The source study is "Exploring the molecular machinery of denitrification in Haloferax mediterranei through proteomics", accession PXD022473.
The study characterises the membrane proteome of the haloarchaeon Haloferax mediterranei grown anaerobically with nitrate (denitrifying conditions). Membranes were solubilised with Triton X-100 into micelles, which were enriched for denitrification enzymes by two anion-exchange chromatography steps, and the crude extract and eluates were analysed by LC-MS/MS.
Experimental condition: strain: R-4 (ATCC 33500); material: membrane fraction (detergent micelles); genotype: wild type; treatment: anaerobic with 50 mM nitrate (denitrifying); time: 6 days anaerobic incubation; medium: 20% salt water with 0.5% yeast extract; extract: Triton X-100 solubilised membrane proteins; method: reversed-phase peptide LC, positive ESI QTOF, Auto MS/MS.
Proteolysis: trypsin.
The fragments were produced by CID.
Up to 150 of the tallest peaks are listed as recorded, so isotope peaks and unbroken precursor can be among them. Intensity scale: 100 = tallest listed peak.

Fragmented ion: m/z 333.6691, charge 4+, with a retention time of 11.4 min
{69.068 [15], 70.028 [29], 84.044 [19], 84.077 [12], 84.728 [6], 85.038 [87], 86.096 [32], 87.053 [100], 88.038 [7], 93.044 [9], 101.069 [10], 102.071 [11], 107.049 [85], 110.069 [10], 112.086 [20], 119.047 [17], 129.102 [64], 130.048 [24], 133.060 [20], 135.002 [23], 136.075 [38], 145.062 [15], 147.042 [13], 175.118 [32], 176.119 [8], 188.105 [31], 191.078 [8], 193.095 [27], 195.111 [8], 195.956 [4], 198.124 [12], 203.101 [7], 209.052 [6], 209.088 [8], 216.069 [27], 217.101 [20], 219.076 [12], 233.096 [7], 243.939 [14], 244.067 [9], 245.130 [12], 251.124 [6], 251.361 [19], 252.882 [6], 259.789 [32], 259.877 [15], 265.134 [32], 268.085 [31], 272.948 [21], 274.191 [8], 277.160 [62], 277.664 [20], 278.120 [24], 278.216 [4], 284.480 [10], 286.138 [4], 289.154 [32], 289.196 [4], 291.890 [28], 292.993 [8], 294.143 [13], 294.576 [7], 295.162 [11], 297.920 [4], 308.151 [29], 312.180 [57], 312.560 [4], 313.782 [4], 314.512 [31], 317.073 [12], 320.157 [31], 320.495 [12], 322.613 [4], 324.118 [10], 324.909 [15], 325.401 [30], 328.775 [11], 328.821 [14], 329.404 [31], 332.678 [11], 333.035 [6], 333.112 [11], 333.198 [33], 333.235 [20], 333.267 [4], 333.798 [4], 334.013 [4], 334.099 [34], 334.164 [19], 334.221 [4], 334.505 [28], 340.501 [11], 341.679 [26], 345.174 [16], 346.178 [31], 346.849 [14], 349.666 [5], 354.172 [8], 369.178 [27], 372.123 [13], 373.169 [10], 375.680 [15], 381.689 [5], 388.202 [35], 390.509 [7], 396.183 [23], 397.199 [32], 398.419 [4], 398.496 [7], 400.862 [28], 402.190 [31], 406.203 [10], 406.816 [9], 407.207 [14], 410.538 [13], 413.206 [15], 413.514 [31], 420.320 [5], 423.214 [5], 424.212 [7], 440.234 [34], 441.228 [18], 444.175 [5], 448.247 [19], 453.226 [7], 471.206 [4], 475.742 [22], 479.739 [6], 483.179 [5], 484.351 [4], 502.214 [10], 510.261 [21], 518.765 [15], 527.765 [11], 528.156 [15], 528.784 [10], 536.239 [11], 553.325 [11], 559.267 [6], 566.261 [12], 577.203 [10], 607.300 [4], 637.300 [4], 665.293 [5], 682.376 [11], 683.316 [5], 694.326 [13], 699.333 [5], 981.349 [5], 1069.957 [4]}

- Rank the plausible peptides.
  NYDKEEIQHR, probability 0.90

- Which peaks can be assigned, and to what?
  imm(E-H2O) 84.044
imm(L/I) 86.096
imm(D) 88.038
imm(Q) 101.069
imm(H) 110.069
imm(R-NH3) 112.086
imm(Y) 136.075
y1+ 175.118
y1+ isotope 176.119
y4++ 277.160
y4++ isotope 277.664
y2+ 312.180
p-NH3++++ 329.404
y5++ 341.679
y6-H2O++ 397.199
y6++ 406.203
y3-NH3+ 423.214
y3+ 440.234
b8-NH3++ 502.214
y8-H2O++ 518.765
y8++ 527.765
y4+ 553.325
y5+ 682.376

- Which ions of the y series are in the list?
  y1, y2, y3, y4, y5, y6 and y8.

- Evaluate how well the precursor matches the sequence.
  Theoretical m/z = 333.6639, thus error = +15.5 ppm.